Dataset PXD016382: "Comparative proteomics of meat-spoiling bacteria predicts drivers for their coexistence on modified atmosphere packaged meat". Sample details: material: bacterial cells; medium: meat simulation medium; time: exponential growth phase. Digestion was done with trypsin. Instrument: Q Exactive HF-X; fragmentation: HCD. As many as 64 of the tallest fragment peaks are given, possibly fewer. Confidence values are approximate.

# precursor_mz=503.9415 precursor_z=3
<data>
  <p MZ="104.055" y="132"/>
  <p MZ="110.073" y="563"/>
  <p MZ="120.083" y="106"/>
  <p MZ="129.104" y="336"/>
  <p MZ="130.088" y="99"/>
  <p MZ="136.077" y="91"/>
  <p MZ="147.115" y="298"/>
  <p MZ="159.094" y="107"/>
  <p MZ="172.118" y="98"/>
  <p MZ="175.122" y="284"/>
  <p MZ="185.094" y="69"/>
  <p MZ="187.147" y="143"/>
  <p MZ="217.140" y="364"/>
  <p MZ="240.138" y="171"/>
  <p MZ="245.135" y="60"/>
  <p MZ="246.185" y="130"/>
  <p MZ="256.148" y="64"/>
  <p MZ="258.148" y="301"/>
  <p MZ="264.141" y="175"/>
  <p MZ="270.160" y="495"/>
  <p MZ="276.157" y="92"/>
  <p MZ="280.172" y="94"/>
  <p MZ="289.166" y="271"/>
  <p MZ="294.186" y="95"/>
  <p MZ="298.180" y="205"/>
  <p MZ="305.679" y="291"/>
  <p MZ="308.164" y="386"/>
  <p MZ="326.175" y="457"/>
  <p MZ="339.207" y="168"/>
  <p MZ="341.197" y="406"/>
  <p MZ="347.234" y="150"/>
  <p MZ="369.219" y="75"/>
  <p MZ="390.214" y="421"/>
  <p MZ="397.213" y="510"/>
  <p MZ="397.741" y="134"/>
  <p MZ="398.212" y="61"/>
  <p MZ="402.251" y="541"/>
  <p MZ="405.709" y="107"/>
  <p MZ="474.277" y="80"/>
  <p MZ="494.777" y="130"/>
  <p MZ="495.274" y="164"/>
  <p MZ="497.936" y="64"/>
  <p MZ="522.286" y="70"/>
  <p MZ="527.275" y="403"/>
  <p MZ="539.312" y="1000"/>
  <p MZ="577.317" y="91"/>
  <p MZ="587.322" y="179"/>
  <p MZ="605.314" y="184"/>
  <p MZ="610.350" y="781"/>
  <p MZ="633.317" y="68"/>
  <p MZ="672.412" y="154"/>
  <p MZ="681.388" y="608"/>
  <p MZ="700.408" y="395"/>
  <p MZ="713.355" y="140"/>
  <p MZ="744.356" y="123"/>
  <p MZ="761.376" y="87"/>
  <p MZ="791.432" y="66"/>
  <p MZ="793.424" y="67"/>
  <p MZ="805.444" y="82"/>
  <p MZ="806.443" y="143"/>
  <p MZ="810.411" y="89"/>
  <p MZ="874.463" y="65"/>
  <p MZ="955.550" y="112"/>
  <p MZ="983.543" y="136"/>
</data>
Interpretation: LRTESLPWHSAGR, probability 0.99
Molecular formula: C66H104N22O19
Theoretical neutral mass: 1508.7848 Da
Precursor mass error: +11.8 ppm
Intensity explained: 25%
Bonds covered: 6 of 12
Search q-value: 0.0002
Residues the ladder does not order: L1-S5, S10-G12
Annotated peaks: y1 at 175.122, y4 at 390.214, y5 at 527.275, y5++ at 264.141, y6 at 713.355, y7 at 810.411, y7++ at 405.709, b5 at 587.322, b6 at 700.408, b8 at 983.543, a6 at 672.412, a8 at 955.550, parent-H2O+++ at 497.936, internal SLP at 298.180, immonium H at 110.073, immonium W at 159.094